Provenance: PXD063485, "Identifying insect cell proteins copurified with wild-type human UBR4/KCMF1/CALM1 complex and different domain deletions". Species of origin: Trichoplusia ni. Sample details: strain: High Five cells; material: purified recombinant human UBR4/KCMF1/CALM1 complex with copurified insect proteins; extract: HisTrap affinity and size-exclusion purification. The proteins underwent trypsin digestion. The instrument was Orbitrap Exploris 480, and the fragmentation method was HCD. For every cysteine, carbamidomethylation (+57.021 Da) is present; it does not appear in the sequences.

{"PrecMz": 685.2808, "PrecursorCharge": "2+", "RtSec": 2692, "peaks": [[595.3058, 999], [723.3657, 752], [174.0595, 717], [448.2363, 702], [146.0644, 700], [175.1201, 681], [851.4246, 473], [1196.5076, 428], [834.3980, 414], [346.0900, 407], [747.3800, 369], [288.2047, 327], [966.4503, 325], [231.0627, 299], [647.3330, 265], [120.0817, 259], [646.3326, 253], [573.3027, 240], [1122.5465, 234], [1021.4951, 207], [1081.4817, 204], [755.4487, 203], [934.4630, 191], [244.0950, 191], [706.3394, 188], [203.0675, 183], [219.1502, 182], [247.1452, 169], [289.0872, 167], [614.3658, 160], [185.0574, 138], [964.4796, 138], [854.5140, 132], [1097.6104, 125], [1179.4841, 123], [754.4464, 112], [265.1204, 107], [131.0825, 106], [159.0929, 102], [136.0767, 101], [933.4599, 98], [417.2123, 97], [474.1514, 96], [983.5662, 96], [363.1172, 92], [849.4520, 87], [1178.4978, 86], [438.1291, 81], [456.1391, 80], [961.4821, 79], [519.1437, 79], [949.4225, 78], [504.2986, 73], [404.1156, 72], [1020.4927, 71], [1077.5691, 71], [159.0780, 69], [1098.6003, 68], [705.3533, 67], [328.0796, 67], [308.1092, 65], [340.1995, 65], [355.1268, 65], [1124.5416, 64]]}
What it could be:
* (+42.01)-MDDDQQFCLR [high, 99%]
Molecular formula: C55H84N16O21S2
Calculated mass: 1368.5438 Da
Intensity explained: 65%
Species: Trichoplusia ni
Order taken from the database: none
Peak annotations: 175.1201 y1 +R, 288.2047 y2 +L, 448.2363 y3 +C, 595.3058 y4 +F, 723.3657 y5 +Q, 851.4246 y6 +Q, 966.4503 y7 +D, 1081.4817 y8 +D, 1196.5076 y9 +D, 174.0595 b1 +(+42.01)-M, 289.0872 b2 +D, 404.1156 b3 +D, 519.1437 b4 +D, 706.3394 y5-NH3, 834.3980 y6-NH3, 949.4225 y7-NH3, 1178.4978 y9-H2O, 1179.4841 y9-NH3, 146.0644 a1, 203.0675 internal DD-CO, 231.0627 internal DD, 244.0950 internal DQ, 308.1092 internal FC, 346.0900 internal DDD, 474.1514 internal DDDQ, 120.0817 Imm-F